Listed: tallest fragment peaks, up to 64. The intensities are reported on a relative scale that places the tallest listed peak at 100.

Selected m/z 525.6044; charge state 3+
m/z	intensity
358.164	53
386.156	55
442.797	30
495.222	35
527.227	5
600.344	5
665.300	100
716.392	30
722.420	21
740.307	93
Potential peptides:
* HIEDMGGLDAYLIK, 60%
* none of these, 40%
Assigned peaks:
358.164	53	int(IED)
386.156	55	unknown
442.797	30	unknown
495.222	35	b4
527.227	5	unknown
600.344	5	unknown
665.300	100	unknown
716.392	30	unknown
722.420	21	y6
740.307	93	b7

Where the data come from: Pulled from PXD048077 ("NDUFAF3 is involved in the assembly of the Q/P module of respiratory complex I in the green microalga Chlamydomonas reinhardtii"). The sample comes from Chlamydomonas reinhardtii. The peptides come from proteins digested with trypsin. Analysis was carried out on Q Exactive.